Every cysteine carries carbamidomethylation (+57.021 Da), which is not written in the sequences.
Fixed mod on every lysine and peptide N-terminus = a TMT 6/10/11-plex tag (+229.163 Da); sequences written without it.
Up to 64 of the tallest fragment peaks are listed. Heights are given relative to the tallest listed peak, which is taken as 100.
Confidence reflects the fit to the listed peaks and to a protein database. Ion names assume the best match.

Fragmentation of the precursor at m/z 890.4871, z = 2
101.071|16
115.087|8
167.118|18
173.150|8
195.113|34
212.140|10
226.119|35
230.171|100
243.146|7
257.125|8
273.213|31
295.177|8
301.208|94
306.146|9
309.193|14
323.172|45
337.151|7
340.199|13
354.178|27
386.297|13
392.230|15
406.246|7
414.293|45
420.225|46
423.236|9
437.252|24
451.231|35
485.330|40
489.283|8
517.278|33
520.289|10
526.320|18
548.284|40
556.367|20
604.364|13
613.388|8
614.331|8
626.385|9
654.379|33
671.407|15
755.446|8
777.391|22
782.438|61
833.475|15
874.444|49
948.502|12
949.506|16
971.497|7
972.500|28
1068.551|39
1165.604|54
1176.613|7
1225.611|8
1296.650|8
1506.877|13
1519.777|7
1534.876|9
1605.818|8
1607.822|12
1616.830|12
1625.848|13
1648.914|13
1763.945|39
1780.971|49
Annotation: 604.364 [y3], 301.208 [b1], 414.293 [b2], 485.330 [b3], 556.367 [b4], 613.388 [b5], 833.475 [b7], 948.502 [b8], 1176.613 [b10], 273.213 [a1], 386.297 [a2], 257.125 [internal-AAGG], 230.171 [intact tag]
Assignment: ALAAGGYDVEKNN 0.99
Mods: only the fixed ones
Calculated monoisotopic mass: 1778.9569 Da
Matched intensity: 28%
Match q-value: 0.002
From protein: Histone H1.5 (H1-5, P16401)
Organism: Homo sapiens
Neutral mass: 1778.960 Da
Order not fixed by the main ion series: G6-Y7, V9-E10, K11-N13

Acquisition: The sample derives from Homo sapiens. Experimental condition: strain: iPSC line with NKX2-1 GFP and SFTPC tdTomato reporters; material: iPSC-derived alveolar epithelial type 2 cells; genotype: doxycycline-inducible KRAS G12D in AAVS1; extract: whole proteome; tmt mix: doxycycline vs vehicle. Protease used: trypsin. Analysis was carried out on Q Exactive HF-X. Where isotope peaks gave a fragment's charge, it was converted to its singly charged m/z.